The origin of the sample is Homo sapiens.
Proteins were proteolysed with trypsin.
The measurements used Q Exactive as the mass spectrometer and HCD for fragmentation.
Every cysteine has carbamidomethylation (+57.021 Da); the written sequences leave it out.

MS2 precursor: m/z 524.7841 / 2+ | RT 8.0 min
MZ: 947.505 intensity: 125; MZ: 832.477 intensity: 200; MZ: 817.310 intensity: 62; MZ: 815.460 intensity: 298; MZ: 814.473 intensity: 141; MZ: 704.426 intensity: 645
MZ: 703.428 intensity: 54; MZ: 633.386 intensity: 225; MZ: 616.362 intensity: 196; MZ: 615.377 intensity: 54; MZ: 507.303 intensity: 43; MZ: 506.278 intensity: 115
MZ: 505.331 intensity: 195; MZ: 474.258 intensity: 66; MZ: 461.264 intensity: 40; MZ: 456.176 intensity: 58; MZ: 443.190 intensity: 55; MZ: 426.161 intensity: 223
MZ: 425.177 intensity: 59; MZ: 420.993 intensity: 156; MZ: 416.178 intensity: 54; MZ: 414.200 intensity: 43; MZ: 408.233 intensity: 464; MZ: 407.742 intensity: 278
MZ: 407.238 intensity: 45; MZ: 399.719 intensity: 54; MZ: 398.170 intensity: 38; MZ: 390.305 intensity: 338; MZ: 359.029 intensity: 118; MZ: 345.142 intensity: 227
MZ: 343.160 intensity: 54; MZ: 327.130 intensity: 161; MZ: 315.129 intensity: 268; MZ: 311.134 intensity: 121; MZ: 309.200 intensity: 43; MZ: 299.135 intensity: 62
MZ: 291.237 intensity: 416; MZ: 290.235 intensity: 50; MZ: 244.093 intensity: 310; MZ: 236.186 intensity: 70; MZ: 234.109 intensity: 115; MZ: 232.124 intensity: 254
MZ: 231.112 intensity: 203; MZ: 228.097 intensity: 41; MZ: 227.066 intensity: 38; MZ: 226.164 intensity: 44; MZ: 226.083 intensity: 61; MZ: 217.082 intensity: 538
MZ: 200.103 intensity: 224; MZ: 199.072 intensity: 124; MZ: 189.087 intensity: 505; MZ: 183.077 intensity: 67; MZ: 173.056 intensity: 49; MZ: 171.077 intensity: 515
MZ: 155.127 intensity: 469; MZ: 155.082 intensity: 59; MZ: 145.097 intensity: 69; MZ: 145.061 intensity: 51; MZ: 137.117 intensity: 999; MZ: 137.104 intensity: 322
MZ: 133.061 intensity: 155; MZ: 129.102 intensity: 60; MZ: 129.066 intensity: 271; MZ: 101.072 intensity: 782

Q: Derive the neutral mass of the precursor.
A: Computed: 1047.554 Da. Method: (m/z − 1.00728) × 2.

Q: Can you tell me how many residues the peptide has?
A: It has 9 residues.

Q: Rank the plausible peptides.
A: TDQAQDVK(+8)K(+8) (confident)

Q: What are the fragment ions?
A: 155.127: y1, 291.237: y2, 390.305: y3, 505.331: y4, 633.386: y5, 704.426: y6, 832.477: y7, 947.505: y8, 474.258: y8(2+), 217.082: b2, 345.142: b3, 416.178: b4, 137.117: y1-H2O, 615.377: y5-H2O, 616.362: y5-NH3, 814.473: y7-H2O, 815.460: y7-NH3, 407.742: y7-H2O(2+), 408.233: y7-NH3(2+), 199.072: b2-H2O, 327.130: b3-H2O, 398.170: b4-H2O, 189.087: a2, 200.103: internal QA, 236.186: internal VK(+8), 244.093: internal DQ, 315.129: internal DQA, 343.160: internal QDV, 414.200: internal AQDV, 443.190: internal DQAQ, 101.072: imm. Q